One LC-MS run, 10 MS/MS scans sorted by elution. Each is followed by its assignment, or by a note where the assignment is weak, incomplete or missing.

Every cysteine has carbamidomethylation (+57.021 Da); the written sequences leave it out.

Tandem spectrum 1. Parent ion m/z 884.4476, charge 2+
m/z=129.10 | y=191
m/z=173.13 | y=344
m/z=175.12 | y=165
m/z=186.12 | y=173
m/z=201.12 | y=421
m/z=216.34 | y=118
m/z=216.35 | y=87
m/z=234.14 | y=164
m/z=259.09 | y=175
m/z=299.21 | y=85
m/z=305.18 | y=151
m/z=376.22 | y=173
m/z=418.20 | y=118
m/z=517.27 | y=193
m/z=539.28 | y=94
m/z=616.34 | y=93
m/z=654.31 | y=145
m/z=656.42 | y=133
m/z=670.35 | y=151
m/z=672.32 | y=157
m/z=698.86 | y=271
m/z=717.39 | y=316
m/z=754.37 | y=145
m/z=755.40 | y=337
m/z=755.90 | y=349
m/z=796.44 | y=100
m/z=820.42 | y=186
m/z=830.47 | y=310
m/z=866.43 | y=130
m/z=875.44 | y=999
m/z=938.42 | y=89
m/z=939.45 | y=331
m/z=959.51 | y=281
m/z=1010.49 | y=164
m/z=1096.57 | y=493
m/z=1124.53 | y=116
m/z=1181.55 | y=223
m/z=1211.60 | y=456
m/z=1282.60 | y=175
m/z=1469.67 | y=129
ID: no reliable match
Neutral mass: 1766.881 Da

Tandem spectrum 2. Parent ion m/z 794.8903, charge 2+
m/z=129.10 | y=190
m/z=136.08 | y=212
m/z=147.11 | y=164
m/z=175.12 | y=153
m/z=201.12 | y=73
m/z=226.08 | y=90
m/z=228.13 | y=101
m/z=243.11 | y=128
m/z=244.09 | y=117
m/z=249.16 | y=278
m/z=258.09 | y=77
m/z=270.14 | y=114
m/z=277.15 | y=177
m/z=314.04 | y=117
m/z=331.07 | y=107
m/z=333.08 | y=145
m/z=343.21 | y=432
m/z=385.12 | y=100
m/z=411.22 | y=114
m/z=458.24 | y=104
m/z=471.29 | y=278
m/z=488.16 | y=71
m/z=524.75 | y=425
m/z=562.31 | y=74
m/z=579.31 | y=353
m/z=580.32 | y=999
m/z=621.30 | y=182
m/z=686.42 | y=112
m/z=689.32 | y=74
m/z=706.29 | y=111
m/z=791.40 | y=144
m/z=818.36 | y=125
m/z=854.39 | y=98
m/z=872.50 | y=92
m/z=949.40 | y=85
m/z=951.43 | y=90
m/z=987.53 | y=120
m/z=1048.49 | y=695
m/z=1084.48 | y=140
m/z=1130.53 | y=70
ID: NEDELDWSKPNIK as its M+1 isotope
ID confidence: 0.90
Theoretical neutral mass: 1586.7577 Da; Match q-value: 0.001; Neutral mass: 1587.766 Da (M+1 peak)
Labelled peaks: y1-H2O (129.10); y1 (147.11); b2-H2O (226.08); b2 (244.09); y4 (471.29); b4 (488.16); y6 (686.42); y7 (872.50); y8 (987.53)

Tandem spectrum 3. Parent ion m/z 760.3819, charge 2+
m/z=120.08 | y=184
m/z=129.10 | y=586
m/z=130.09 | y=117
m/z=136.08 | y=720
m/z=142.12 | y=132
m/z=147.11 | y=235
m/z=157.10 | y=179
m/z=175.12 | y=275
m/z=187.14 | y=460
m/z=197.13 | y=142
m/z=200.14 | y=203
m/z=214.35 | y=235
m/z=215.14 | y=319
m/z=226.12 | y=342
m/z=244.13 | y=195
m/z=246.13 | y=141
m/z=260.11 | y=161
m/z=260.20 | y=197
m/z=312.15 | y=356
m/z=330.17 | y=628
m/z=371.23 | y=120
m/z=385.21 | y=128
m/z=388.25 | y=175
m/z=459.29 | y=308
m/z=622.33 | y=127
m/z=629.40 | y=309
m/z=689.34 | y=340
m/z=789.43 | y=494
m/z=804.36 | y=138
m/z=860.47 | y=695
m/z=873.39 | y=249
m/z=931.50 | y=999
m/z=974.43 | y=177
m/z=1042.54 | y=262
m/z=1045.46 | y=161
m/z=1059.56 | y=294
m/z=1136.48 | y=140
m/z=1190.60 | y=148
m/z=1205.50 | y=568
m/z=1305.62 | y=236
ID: no peptide assigned
Neutral mass: 1518.749 Da

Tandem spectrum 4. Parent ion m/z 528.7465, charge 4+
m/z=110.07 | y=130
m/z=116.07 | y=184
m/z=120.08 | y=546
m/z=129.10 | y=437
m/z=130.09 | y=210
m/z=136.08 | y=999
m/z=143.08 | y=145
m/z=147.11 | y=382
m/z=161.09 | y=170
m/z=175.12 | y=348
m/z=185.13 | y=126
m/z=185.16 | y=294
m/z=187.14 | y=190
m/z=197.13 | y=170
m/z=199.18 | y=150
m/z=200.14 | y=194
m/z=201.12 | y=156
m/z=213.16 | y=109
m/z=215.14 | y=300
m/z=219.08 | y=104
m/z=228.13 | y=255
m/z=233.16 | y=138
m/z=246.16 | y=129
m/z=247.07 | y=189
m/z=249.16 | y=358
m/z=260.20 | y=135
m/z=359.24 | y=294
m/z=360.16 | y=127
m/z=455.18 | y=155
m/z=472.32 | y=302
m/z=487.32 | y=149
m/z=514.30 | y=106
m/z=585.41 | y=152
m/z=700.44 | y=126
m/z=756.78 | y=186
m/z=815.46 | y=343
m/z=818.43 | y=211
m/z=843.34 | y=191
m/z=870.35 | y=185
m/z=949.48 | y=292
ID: STLNVYYDKDCDINIIK with a calcium ion in place of two protons (+37.947 Da); the site is not settled
ID confidence: 0.20
Also possible: STLNVYYDKDCDLNIIK with a calcium ion in place of two protons (+37.947 Da); the site is not settled, probability 0.20; something unlisted, probability 0.60
These differ only by I and L, which have the same mass.
Neutral mass: 2110.957 Da
Labelled peaks (first sequence): y1-H2O (129.10); y1-NH3 (130.09); Y immonium (136.08); y1 (147.11); a2 (161.09); y3^2 (187.14); y2 (260.20); y4 (487.32); b12^2 (756.78); b14^2 (870.35)

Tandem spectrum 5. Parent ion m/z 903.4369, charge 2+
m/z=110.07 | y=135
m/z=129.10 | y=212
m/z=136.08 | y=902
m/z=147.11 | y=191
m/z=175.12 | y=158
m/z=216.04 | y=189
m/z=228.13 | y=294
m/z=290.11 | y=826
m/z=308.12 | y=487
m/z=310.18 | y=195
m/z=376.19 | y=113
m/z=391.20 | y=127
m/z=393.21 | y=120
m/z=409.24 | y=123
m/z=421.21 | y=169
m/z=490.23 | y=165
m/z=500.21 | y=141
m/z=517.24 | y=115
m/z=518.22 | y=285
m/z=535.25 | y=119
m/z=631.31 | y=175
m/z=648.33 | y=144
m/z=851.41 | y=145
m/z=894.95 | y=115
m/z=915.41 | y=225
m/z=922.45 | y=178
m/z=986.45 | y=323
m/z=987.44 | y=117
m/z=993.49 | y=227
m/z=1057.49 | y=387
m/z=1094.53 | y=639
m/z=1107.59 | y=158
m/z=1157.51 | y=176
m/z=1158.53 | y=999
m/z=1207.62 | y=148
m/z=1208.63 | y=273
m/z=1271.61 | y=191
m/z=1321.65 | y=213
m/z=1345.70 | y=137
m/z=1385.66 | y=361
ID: unknown
Neutral mass: 1804.859 Da

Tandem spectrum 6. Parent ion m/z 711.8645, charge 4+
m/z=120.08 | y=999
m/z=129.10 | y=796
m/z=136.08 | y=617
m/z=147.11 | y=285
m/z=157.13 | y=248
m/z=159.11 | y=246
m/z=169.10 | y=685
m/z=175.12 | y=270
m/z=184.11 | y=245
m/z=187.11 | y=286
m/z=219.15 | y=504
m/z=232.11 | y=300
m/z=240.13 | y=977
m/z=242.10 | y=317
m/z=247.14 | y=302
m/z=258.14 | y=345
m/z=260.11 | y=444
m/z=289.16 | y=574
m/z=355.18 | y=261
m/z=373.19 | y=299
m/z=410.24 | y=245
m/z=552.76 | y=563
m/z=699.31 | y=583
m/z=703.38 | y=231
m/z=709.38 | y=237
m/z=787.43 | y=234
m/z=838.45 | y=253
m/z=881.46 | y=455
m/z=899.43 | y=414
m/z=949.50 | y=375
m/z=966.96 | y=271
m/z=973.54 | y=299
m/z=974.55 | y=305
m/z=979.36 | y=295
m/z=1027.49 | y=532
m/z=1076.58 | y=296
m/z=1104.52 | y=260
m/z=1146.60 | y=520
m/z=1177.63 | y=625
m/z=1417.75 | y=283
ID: QMIPALQKPSYANM(ox)IIQTVGHTDNR as its M+2 isotope
ID confidence: 0.90
Theoretical neutral mass: 2841.4266 Da; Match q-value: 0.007; Neutral mass: 2843.429 Da (M+2 peak)
Labelled peaks: Y immonium (136.08); y1 (175.12); a2 (232.11); internal-TVG-H2O (240.13); b2-H2O (242.10); internal-TVG (258.14); b2 (260.11); y2 (289.16); b3-H2O (355.18); b3 (373.19); internal-PALQ (410.24); y6 (699.31); y8 (899.43); y17^2 (966.96); y9 (1027.49); b10-H2O (1076.58)

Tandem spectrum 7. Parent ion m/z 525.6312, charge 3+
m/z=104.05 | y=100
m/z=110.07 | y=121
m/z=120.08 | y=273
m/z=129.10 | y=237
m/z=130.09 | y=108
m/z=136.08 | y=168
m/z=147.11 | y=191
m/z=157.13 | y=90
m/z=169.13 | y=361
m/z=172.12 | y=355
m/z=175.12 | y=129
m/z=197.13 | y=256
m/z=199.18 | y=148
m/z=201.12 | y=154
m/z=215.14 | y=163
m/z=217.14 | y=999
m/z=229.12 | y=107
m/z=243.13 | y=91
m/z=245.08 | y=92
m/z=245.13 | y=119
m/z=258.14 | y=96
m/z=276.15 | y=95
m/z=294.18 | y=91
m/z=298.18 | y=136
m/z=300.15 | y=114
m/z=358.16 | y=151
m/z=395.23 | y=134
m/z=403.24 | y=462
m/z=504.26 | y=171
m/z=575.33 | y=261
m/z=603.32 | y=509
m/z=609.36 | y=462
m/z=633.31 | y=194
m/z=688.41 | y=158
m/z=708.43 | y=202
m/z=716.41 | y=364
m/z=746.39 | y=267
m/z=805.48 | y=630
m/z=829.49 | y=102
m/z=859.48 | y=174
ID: RPYSVILLD(me)EVEK
ID confidence: 0.60
Also possible: RPYSVILLDE(me)VEK, probability 0.25
The peaks do not settle the modification site.
Neutral mass: 1573.872 Da
Labelled peaks (first sequence): y1-H2O (129.10); y1-NH3 (130.09); Y immonium (136.08); y1 (147.11); y2-H2O (258.14); y2 (276.15); internal-D(me)EV (358.16); b4 (504.26); a5 (575.33); b5 (603.32); y5 (633.31); a6 (688.41); b6 (716.41); y6 (746.39); b7 (829.49); y7 (859.48)

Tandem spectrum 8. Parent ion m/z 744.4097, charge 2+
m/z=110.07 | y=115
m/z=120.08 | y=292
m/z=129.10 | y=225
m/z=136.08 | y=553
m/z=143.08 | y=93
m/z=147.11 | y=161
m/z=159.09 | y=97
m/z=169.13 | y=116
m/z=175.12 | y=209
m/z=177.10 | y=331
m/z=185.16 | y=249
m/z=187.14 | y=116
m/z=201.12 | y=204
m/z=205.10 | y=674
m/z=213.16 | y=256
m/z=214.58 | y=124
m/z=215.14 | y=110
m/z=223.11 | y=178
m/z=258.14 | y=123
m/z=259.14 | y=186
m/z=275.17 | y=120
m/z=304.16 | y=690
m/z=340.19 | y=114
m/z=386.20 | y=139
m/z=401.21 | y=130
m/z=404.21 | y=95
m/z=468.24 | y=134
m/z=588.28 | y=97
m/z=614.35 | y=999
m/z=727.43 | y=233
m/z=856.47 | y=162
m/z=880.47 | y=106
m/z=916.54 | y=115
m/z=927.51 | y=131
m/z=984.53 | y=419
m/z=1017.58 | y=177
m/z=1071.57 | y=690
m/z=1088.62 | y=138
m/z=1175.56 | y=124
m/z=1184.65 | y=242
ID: unidentified
Neutral mass: 1486.805 Da

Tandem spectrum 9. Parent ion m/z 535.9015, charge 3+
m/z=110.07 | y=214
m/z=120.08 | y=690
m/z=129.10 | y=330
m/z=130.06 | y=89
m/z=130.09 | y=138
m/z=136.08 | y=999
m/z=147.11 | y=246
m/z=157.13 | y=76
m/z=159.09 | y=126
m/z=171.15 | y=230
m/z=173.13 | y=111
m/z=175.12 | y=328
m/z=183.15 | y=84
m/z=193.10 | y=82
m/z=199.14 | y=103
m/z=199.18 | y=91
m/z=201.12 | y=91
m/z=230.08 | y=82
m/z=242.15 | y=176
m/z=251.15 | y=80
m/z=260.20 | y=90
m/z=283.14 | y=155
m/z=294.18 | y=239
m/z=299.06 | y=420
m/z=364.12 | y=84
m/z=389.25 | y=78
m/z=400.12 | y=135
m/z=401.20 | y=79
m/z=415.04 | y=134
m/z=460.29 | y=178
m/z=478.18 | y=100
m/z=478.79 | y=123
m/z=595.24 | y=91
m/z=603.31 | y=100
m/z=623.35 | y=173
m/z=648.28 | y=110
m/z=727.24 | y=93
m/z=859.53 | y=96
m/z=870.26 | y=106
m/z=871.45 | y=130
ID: YFGYDDAIYATLR + a calcium ion in place of two protons (+37.947 Da) (site open)
ID confidence: 0.90
Neutral mass: 1604.683 Da
Labelled peaks: F immonium (120.08); Y immonium (136.08); y1 (175.12); a2 (283.14); y3 (389.25); y4 (460.29); y5 (623.35); y11^2 (648.28); b7 (870.26)

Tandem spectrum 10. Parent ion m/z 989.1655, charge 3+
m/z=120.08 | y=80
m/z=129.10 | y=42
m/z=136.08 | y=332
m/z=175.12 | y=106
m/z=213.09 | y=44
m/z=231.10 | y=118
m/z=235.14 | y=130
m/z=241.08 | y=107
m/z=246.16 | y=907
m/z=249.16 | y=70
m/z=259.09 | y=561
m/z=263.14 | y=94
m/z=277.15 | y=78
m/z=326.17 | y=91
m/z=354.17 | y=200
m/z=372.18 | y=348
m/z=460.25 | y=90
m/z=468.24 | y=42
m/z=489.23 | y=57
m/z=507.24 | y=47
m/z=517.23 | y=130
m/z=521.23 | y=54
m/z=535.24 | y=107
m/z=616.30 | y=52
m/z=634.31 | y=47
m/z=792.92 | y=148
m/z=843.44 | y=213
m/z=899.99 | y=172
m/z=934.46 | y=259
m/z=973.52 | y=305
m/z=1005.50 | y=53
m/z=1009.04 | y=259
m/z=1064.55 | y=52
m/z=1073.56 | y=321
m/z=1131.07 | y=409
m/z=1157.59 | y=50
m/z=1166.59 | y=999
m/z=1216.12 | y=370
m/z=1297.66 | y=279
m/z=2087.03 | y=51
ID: unknown
Neutral mass: 2964.475 Da

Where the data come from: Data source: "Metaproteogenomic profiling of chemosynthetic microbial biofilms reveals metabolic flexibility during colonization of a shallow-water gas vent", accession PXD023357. Metaproteogenomic study of filamentous chemosynthetic microbial biofilms at a shallow-water CO2/H2S gas vent, comparing a young biofilm (grown 4 days on glass slides) with an established filament community on rocks. One sample of each stage was analysed by label-free metaproteomics, with metagenomes used for protein identification. Conditions of this sample: organism: microbial mat metagenome (Epsilon- and Gammaproteobacteria); material: filamentous microbial biofilm; setting: shallow-water marine gas vent, about 3 m depth; extract: total protein, Laemmli buffer and urea, in-gel trypsin digest; method: label-free nanoLC-MS/MS, C18, Q Exactive HF, data-dependent acquisition. Peptides were produced with trypsin as the protease.